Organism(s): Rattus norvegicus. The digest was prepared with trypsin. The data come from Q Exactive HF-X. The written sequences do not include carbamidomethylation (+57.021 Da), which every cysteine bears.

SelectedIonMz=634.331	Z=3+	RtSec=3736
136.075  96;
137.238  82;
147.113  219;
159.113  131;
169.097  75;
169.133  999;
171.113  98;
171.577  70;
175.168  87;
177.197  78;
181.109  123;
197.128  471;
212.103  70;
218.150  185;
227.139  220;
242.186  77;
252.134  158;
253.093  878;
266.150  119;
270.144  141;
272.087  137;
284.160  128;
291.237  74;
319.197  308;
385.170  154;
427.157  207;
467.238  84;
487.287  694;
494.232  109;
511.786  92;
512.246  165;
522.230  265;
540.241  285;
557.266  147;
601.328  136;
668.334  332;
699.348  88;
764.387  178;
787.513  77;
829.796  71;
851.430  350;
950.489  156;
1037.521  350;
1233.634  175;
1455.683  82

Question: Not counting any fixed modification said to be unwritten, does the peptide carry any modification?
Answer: No, none.

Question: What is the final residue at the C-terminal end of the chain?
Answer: K, lysine.

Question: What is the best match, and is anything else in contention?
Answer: HDSSLKPVSVSYNPATAK
Reliability: 99%

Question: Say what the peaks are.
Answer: 147.113: y1, 218.150: y2, 319.197: y3, 487.287: y5, 601.328: y6, 764.387: y7, 851.430: y8, 950.489: y9, 1037.521: y10, 1233.634: y12, 253.093: b2, 427.157: b4, 540.241: b5, 668.334: b6, 522.230: b5-H2O, 467.238: b9-H2O^2, 512.246: a5, 169.097: int. PA, 169.133: int. PV-CO, 197.128: int. PV, 212.103: int. NP, 242.186: int. LK, 252.134: int. PAT-H2O, 266.150: int. PVS-H2O, 270.144: int. PAT, 284.160: int. PVS, 136.075: immonium Y

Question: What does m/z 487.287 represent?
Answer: The peak at m/z 487.287 belongs to y5, i.e. the last 5 residues (PATAK), charge 1+.

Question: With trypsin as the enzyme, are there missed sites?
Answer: None were missed.